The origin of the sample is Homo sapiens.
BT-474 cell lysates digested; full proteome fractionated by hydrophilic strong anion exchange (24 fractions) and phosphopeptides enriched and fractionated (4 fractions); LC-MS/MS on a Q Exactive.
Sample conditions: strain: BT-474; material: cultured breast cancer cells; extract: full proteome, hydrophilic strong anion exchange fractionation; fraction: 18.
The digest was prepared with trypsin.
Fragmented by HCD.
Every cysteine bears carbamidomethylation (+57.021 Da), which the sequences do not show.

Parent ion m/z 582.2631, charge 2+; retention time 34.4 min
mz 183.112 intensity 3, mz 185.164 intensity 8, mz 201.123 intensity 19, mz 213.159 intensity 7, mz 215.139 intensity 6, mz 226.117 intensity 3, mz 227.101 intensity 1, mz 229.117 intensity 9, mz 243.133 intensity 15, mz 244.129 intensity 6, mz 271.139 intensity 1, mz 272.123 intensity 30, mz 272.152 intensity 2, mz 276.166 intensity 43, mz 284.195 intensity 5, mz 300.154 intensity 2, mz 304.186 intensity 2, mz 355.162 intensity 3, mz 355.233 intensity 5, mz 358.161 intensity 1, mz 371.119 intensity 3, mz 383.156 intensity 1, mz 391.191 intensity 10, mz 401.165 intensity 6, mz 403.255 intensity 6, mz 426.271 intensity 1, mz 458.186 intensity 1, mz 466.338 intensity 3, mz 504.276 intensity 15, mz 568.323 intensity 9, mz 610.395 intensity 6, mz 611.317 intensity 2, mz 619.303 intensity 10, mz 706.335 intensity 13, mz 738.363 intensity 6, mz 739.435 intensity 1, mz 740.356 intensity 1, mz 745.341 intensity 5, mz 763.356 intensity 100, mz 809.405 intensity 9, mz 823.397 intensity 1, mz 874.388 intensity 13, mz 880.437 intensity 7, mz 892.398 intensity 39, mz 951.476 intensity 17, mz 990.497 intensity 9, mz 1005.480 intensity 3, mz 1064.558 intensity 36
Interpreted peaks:
  276.166 y2 +TR
  391.191 y3 +D
  504.276 y4 +I
  619.303 y5 +D
  706.335 y6 +S
  763.356 y7 +G
  892.398 y8 +E
  1005.480 y9 +L
  272.123 b2 +[Carbamyl]-DL
  401.165 b3 +E
  458.186 b4 +G
  745.341 y7-H2O
  874.388 y8-H2O
  383.156 b3-H2O
  244.129 a2
  201.123 internal-DI-CO
  215.139 internal-LE-CO
  229.117 internal-DI
  243.133 internal-LE
  300.154 internal-LEG
Rank 1: [Carbamyl]-DLEGSDIDTR
Certainty: very strong, 99%
Error: +1.2 ppm
Matched intensity: 69%
Source protein: Exportin-2 (CSE1L, P55060)
Residues: 373-382
Taxon: Homo sapiens
Stretches of unproven order: T9-R10